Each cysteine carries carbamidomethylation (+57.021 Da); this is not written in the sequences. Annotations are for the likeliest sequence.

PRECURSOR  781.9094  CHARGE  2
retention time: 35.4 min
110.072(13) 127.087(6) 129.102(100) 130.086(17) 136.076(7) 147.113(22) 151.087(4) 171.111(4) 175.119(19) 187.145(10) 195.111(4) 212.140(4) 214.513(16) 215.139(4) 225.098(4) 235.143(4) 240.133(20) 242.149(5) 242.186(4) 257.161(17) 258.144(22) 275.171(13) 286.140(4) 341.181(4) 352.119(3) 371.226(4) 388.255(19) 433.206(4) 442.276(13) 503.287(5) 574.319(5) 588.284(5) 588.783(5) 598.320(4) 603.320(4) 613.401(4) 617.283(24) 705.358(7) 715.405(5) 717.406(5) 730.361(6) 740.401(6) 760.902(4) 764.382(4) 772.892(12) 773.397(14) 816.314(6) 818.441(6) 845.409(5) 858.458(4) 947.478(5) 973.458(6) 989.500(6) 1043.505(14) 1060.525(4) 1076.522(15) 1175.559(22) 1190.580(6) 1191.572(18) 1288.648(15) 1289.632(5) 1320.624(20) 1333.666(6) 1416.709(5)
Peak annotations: 147.11 = y(1) +K; 275.17 = y(2) +Q; 388.26 = y(3) +L; 503.29 = y(4) +D; 574.32 = y(5) +A; 705.36 = y(6) +M; 818.44 = y(7) +L; 947.48 = y(8) +E; 1076.52 = y(9) +E; 1333.67 = y(11) +EK; 858.46 = b(7); 989.50 = b(8) +M; 1060.53 = b(9) +A; 1175.56 = b(10) +D; 588.28 = b(10)++; 1288.65 = b(11) +L; 1416.71 = b(12) +Q; 129.10 = y(1)-H2O; 130.09 = y(1)-NH3; 257.16 = y(2)-H2O; 258.14 = y(2)-NH3; 371.23 = y(3)-NH3; 212.14 = b(2)-H2O; 341.18 = b(3)-H2O; 598.32 = b(5)-H2O; 1043.51 = b(9)-NH3; 772.89 = prec-H2O++; 773.40 = prec-NH3++; 588.78 = b(10)++ 13C
ID: KTEKEELMADLQK
Assignment confidence: 0.99
Next best: none close
Modifications: none | Molecular formula: C66H115N17O24S | Precursor error: +1.3 ppm | Matched intensity: 58% | Bonds covered: 10 of 12 | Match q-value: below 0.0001 | Observed mass: 1561.804 Da

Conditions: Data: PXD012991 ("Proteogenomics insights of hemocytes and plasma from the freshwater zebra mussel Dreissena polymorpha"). The material is from Dreissena polymorpha. The peptides come from proteins digested with trypsin. Source instrument: Q Exactive.